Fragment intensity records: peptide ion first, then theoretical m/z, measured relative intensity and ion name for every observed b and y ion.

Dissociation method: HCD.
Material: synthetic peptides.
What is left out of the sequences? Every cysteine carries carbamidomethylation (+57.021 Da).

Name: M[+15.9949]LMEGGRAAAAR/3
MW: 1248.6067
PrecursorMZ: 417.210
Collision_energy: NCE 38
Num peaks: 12
175.119 100 y1
246.156 13 y2
261.127 11 b2
317.193 26 y3
336.699 7 y7^2
365.209 89 y8^2
388.230 30 y4
392.167 3 b3
429.731 60 y9^2
459.267 53 y5
495.251 90 y10^2
551.793 23 y11^2

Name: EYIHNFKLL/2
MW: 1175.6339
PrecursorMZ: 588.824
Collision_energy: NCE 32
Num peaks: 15
132.102 40 y1
245.186 95 y2
293.113 100 b2
373.281 27 y3
386.229 41 y6^2
442.771 24 y7^2
520.349 18 y4
523.277 51 b8^2
543.256 42 b4
634.392 33 y5
657.299 55 b5
771.451 70 y6
804.367 70 b6
884.535 20 y7
932.462 49 b7

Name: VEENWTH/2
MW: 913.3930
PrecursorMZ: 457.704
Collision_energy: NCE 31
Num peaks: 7
156.077 100 y1
229.118 58 b2
257.124 74 y2
443.204 14 y3
557.247 16 y4
686.289 39 y5
815.332 46 y6

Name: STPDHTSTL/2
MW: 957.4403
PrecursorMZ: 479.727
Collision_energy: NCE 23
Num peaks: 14
132.102 6 y1
189.087 44 b2
233.150 5 y2
320.140 2 b6^2
385.688 100 y7^2
414.180 1 b8^2
436.211 3 y8^2
538.226 3 b5
558.288 2 y5
639.273 7 b6
673.315 1 y6
726.305 3 b7
770.368 100 y7
827.353 6 b8